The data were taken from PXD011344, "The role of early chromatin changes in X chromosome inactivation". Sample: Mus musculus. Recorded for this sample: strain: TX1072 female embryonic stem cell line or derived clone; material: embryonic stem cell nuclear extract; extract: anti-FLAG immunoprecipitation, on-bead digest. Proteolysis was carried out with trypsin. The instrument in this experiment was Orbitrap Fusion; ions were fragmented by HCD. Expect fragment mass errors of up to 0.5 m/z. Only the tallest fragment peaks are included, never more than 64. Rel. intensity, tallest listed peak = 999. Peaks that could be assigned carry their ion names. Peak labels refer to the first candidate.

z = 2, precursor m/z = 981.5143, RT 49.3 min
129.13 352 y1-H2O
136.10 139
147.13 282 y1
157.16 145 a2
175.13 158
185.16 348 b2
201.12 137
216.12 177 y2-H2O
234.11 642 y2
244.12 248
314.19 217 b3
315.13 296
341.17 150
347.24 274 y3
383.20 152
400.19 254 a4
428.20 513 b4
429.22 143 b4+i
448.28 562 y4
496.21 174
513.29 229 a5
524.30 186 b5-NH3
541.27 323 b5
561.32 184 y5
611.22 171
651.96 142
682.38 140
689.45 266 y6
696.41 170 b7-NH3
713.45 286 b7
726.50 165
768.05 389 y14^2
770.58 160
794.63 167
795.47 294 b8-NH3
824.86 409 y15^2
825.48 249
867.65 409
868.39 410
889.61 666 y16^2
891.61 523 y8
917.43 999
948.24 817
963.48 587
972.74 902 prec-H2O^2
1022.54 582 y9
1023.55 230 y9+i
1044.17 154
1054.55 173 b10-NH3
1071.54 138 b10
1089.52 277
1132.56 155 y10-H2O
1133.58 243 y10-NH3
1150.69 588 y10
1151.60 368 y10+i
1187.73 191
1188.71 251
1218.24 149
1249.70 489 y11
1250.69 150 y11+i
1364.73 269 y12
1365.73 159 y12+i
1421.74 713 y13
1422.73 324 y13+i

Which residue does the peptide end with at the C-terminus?
Lysine (K).

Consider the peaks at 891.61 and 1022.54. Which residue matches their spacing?
Here the gap is 130.93, a match for methionine (M) with its residue mass of 131.04.

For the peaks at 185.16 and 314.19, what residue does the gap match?
Observed difference: 129.03. Matching residue: glutamate (E). Residue mass: 129.04.

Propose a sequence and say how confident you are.
IAENLGDVQMSDKITISK, probability 99%

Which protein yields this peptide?
Mitochondrial disaggregase (Clpb, Q60649), residues 491 to 508.